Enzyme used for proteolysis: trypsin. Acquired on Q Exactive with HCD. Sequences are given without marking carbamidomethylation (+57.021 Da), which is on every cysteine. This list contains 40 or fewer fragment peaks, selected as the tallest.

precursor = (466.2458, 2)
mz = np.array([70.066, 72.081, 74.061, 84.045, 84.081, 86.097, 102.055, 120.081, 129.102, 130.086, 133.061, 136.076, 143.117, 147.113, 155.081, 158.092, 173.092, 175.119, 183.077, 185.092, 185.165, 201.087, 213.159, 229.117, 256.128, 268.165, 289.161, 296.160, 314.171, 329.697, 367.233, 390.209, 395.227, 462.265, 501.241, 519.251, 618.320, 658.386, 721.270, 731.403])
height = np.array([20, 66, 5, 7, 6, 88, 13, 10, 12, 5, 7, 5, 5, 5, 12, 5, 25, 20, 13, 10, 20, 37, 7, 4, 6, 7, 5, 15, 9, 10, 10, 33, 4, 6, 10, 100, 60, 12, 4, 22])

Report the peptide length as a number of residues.
Peptide length = 8 residues.

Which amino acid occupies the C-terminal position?
Arginine, written R.

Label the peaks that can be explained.
y1: 175.119
y2: 289.161
y3: 390.209
y4: 519.251
y5: 618.320
y6: 731.403
b2: 201.087
b3: 314.171
y1-NH3: 158.092
y4-H2O: 501.241
b2-H2O: 183.077
b3-H2O: 296.160
b4-H2O: 395.227
a1: 102.055
a2: 173.092
int. LV-CO: 185.165
int. LV: 213.159
int. VE: 229.117
immonium V: 72.081
immonium T: 74.061
immonium E-H2O: 84.045
immonium L/I: 86.097

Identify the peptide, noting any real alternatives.
- EALVETNR | 0.99

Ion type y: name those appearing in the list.
y1, y2, y3, y4, y5 and y6.

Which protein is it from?
Keratin, type I cuticular Ha1 (KRT31, Q15323), residues 233 to 240; number of other genes with the same peptide: 2.

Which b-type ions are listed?
b2 and b3.

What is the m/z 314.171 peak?
The identity of the m/z 314.171 peak is b3: the first 3 residues (EAL), charge 1+.